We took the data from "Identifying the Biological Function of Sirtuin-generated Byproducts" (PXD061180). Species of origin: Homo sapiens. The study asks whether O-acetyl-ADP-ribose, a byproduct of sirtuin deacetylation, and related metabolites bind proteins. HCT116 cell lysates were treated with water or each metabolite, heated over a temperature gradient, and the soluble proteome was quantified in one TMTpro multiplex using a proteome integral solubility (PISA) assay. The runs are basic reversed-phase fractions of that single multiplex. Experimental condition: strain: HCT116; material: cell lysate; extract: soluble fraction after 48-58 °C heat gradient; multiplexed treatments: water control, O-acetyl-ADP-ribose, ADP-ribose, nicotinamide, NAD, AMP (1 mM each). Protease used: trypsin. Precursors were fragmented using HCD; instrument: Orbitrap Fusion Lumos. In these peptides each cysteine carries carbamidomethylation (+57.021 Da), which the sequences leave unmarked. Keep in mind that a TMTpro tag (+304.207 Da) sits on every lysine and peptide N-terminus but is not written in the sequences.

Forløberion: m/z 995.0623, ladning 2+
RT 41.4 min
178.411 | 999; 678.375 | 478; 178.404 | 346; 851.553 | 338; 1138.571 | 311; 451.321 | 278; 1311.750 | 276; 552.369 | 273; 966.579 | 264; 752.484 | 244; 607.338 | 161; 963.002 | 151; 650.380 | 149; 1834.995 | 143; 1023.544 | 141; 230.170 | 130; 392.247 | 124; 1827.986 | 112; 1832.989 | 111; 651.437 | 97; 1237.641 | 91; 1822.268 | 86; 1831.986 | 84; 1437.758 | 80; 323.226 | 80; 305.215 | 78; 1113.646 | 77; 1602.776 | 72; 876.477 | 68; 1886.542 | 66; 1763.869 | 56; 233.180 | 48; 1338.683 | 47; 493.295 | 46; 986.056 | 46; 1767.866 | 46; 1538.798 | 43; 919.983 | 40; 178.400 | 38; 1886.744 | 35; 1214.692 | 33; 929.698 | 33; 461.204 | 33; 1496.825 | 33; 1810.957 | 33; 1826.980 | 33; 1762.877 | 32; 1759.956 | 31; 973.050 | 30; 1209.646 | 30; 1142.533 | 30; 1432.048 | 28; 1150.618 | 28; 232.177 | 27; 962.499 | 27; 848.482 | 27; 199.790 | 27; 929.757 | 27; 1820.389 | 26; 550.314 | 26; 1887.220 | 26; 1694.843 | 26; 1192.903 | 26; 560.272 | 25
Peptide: STGGAPTFN[+0.9840]VTVTK - 0.99
Modified residues: deamidation on N9
Backbone bonds with an ion: 13 of 13
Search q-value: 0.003
Organism: Homo sapiens
Residues whose order the peaks leave open: none
Ions assigned: 451.321 y1; 552.369 y2; 651.437 y3; 752.484 y4; 851.553 y5; 966.579 y6; 1113.646 y7; 1214.692 y8; 1311.750 y9; 1496.825 y12; 392.247 b1; 493.295 b2; 550.314 b3; 607.338 b4; 678.375 b5; 876.477 b7; 1023.544 b8; 1138.571 b9; 1237.641 b10; 1338.683 b11; 1437.758 b12; 1538.798 b13; 650.380 a5; 848.482 a7; 1209.646 a10; 986.056 precursor-H2O++; 461.204 internal PTFN[+0.9840]; 560.272 internal PTFN[+0.9840]V; 305.215 cleaved tag